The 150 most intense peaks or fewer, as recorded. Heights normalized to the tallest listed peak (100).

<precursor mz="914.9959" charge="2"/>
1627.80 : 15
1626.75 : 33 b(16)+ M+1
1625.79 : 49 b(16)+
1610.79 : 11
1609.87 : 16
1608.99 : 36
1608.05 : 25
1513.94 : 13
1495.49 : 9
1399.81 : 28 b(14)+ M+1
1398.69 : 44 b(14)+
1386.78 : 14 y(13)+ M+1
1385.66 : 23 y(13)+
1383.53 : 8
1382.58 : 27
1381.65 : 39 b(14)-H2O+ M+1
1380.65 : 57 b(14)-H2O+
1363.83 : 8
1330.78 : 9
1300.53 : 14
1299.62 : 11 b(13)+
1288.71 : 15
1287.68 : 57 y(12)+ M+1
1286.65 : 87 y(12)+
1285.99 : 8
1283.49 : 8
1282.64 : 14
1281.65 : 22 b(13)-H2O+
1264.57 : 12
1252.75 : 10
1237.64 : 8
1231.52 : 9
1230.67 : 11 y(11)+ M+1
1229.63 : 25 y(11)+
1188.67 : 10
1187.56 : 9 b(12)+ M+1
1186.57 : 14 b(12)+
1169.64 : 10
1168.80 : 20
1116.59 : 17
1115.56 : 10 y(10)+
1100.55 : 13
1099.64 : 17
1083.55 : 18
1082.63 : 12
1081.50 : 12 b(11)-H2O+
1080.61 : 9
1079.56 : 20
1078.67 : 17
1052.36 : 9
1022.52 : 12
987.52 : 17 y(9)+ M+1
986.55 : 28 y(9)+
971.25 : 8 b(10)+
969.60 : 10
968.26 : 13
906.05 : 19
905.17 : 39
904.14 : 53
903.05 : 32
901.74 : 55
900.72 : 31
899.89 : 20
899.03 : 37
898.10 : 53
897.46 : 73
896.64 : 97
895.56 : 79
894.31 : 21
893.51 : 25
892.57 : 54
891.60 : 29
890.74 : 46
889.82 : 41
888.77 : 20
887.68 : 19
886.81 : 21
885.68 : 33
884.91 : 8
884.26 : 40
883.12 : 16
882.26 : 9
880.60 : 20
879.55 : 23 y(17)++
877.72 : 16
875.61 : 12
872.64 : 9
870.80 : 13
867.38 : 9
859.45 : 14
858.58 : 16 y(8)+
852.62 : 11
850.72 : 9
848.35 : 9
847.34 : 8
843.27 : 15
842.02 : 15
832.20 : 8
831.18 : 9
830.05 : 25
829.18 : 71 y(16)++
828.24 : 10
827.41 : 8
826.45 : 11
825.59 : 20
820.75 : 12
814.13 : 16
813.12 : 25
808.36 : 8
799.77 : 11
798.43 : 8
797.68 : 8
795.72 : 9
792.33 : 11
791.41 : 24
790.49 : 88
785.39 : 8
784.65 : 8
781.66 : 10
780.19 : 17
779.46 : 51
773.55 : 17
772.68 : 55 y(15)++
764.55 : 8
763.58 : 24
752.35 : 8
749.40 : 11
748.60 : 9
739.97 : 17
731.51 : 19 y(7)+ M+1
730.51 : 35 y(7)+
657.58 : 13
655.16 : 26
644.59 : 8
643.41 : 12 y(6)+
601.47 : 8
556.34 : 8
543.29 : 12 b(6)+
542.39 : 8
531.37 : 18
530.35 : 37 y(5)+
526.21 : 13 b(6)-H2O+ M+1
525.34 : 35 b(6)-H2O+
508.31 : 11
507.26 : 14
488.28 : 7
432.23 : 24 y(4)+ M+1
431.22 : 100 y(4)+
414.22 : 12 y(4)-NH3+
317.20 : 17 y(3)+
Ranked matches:
  ATIGTVGNEQQSLVNIGK 0.99
Modified residues: none; Chemical formula: C77H133N23O28; Observed mass: 1827.977 Da; Order taken from the database: G4-T5, G17-K18

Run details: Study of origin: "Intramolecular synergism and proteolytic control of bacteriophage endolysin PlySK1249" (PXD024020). The study covers Streptococcus agalactiae FSL S3-026 and Streptococcus dysgalactiae subsp. equisimilis SK1249. The study examines how the multidomain architecture of the Streptococcus dysgalactiae phage endolysin PlySK1249 (amidase, LysM binding and CHAP endopeptidase domains) contributes to lysis and how host cell wall proteases cleave it. LC-MS/MS was used for three purposes: peptidoglycan digests from the full enzyme and truncated constructs, gel bands of proteolysed endolysin, and size-exclusion fractions of a cell wall protein extract, to identify the proteases. Digestion was done with trypsin. Fragment tolerance: 0.5 m/z.